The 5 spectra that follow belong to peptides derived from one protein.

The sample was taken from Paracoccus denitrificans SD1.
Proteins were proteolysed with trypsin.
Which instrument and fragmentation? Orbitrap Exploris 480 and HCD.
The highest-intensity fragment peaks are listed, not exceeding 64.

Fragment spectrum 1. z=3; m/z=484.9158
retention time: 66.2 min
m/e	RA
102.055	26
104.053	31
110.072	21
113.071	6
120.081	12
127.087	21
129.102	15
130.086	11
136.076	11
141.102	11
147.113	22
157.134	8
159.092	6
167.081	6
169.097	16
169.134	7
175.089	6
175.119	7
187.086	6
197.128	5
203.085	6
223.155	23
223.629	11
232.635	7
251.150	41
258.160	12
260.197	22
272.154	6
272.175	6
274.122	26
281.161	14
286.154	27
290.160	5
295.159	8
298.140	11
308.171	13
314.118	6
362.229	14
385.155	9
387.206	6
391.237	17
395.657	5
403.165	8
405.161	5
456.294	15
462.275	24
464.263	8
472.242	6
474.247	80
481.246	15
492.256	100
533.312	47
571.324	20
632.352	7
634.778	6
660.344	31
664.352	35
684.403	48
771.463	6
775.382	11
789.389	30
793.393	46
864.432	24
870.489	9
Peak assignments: {"102.055": "Imm-E", "104.053": "Imm-M", "110.072": "Imm-H", "129.102": "y1-H2O", "130.086": "y1-NH3", "141.102": "PA-CO internal", "147.113": "y1", "169.097": "PA internal", "175.089": "MA-CO internal", "203.085": "MA internal", "223.155": "a2", "251.150": "b2", "260.197": "y2", "274.122": "MAA internal", "286.154": "b6-H2O^2", "290.160": "b3-H2O", "295.159": "b6^2", "298.140": "PAE internal", "308.171": "b3", "387.206": "AAML internal", "391.237": "y3", "403.165": "AEMA internal", "405.161": "MAAM internal", "462.275": "y4", "464.263": "a5", "472.242": "y9-H2O^2", "474.247": "b5-H2O", "481.246": "y9^2", "492.256": "b5", "533.312": "y5", "632.352": "a7", "660.344": "b7", "664.352": "y6", "775.382": "y7-H2O", "789.389": "b8", "793.393": "y7", "864.432": "y8"}
Proposed sequence: HIGPSPAEMAAMLK, probability 99%

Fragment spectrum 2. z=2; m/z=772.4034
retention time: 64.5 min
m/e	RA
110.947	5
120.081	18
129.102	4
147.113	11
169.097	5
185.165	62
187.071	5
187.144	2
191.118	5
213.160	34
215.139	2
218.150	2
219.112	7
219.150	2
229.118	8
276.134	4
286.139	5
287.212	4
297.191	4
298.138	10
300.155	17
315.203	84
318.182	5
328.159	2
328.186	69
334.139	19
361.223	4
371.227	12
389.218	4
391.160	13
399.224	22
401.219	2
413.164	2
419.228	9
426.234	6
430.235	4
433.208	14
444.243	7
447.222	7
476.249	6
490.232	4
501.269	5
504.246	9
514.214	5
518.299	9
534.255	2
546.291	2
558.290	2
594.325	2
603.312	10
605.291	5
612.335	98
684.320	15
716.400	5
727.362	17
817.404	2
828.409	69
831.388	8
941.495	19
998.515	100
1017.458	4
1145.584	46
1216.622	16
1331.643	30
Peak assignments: {"120.081": "Imm-F", "129.102": "y1-H2O", "147.113": "y1", "169.097": "PA internal", "185.165": "a2", "187.071": "DA internal", "187.144": "IT-CO internal", "191.118": "AF-CO internal", "213.160": "b2", "215.139": "IT internal", "218.150": "y2", "219.112": "AF internal", "229.118": "LD internal", "276.134": "AFG internal", "297.191": "y3-H2O", "298.138": "PAE internal", "300.155": "LDA internal", "315.203": "y3", "318.182": "FGI internal", "328.186": "b3", "334.139": "DAF internal", "371.227": "a4", "389.218": "AFGI internal", "391.160": "DAFG internal", "399.224": "b4", "413.164": "DPAE internal", "419.228": "FGIT internal", "426.234": "y4-H2O", "444.243": "y4", "447.222": "LDAF internal", "518.299": "a5", "546.291": "b5", "594.325": "y6-H2O", "603.312": "b6", "612.335": "y6", "716.400": "b7", "727.362": "y7", "828.409": "y8", "941.495": "y9", "998.515": "y10", "1145.584": "y11", "1216.622": "y12", "1331.643": "y13"}
Proposed sequence: VLDAFGITDPAEPAK, probability 99%

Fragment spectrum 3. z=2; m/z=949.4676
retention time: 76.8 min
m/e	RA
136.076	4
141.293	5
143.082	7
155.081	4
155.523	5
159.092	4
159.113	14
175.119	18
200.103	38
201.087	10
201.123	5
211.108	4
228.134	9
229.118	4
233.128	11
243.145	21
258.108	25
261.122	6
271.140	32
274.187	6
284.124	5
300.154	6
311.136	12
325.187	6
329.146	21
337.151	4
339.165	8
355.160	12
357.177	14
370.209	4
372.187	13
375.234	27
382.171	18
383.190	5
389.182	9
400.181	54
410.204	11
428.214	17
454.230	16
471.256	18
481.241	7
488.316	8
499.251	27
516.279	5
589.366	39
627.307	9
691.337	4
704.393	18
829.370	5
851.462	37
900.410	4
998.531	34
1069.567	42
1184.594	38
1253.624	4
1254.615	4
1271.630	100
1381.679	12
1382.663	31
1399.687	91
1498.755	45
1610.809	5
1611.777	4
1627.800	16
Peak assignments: {"143.082": "b2", "175.119": "y1", "200.103": "b3", "201.087": "AE internal", "201.123": "TV internal", "211.108": "EV-H2O internal", "228.134": "VQ internal", "229.118": "EV internal", "243.145": "a4", "258.108": "GAE internal", "271.140": "b4", "274.187": "y2", "300.154": "AEV internal", "329.146": "AGAE internal", "339.165": "EVQ-H2O internal", "357.177": "EVQ internal", "372.187": "a5", "375.234": "y3", "382.171": "b5-H2O", "400.181": "b5", "428.214": "AEVQ internal", "471.256": "a6", "481.241": "b6-H2O", "488.316": "y4", "499.251": "b6", "589.366": "y5", "627.307": "b7", "691.337": "y12-H2O^2", "704.393": "y6", "829.370": "b9", "851.462": "y7", "900.410": "b10", "998.531": "y8", "1069.567": "y9", "1184.594": "y10", "1253.624": "y11-H2O", "1271.630": "y11", "1381.679": "y12-H2O", "1382.663": "y12-NH3", "1399.687": "y12", "1498.755": "y13", "1627.800": "y14"}
Proposed sequence: AAGAEVQSDAFFDTITVR, probability 99%

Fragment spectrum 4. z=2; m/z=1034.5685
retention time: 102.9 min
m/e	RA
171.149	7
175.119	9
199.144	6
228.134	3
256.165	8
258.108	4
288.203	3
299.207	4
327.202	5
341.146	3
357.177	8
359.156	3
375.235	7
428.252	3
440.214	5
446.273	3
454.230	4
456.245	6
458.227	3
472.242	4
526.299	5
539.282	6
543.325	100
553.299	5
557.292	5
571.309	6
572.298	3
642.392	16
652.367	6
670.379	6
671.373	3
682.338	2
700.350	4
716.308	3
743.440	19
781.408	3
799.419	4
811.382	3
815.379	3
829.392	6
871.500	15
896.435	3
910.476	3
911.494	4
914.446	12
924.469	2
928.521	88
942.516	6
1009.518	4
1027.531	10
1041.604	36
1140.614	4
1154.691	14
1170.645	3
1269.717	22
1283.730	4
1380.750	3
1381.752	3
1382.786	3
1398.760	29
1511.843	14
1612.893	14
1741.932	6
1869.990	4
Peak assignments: {"171.149": "a2", "175.119": "y1", "199.144": "b2", "228.134": "VGA internal", "256.165": "b3", "258.108": "GAE internal", "288.203": "y2", "299.207": "a4", "327.202": "b4", "357.177": "VGAE internal", "359.156": "GAET internal", "375.235": "y3", "428.252": "a5", "446.273": "y4", "456.245": "b5", "526.299": "y5-NH3", "539.282": "b6-H2O", "543.325": "y5", "557.292": "b6", "642.392": "y6", "652.367": "b7-H2O", "670.379": "b7", "743.440": "y7", "781.408": "b8-H2O", "799.419": "b8", "871.500": "y8", "896.435": "b9-H2O", "911.494": "y9-NH3", "914.446": "b9", "928.521": "y9", "1009.518": "b10-H2O", "1027.531": "b10", "1041.604": "y10", "1140.614": "b11", "1154.691": "y11", "1269.717": "y12", "1380.750": "y13-H2O", "1381.752": "y13-H2O isotope", "1398.760": "y13", "1511.843": "y14", "1612.893": "y15", "1741.932": "y16", "1869.990": "y18"}
Proposed sequence: VVGAETLEDLIGQTVPASIR, probability 99%

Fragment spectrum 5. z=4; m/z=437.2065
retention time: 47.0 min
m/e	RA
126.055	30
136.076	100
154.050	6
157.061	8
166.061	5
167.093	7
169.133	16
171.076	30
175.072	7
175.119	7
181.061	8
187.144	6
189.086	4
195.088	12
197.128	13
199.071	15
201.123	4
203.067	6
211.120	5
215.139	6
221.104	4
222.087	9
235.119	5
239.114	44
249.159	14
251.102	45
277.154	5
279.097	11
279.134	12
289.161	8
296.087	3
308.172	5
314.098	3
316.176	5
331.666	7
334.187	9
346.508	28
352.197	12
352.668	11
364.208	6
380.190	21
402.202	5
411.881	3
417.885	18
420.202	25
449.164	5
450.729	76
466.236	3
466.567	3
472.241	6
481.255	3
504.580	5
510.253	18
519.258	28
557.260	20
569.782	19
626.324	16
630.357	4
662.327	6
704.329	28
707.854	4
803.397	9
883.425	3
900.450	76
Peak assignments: {"136.076": "Imm-Y", "169.133": "PV-CO internal", "175.072": "SD-CO internal", "175.119": "y1", "187.144": "LT-CO internal", "189.086": "a2", "197.128": "PV internal", "199.071": "b2-H2O", "203.067": "SD internal", "211.120": "TH-CO internal", "215.139": "LT internal", "221.104": "TH-H2O internal", "235.119": "HP internal", "239.114": "TH internal", "249.159": "YL-CO internal", "251.102": "DY-CO internal", "277.154": "YL internal", "279.097": "DY internal", "279.134": "y4^2", "289.161": "y2", "314.098": "b3-H2O", "334.187": "HPV internal", "346.508": "y8^3", "352.197": "LTH internal", "352.668": "y5^2", "380.190": "y9^3", "402.202": "y6^2", "417.885": "y10^3", "420.202": "y3", "450.729": "y7^2", "472.241": "y11^3", "481.255": "HPVF internal", "519.258": "y8^2", "557.260": "y4", "569.782": "y9^2", "626.324": "y10^2", "704.329": "y5", "707.854": "y11^2", "803.397": "y6", "883.425": "y7-NH3", "900.450": "y7"}
Proposed sequence: ESDYLTHPVFHMNR, probability 99%

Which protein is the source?
Glycine dehydrogenase (decarboxylating) (gcvP, A1B4J2).

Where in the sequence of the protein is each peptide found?
HIGPSPAEMAAMLK (19-32), VVGAETLEDLIGQTVPASIR (33-52), AAGAEVQSDAFFDTITVR (373-390), VLDAFGITDPAEPAK (433-447), ESDYLTHPVFHMNR (458-471).

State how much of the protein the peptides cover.
The peptides include 81 of the 942 residues of the protein (9%).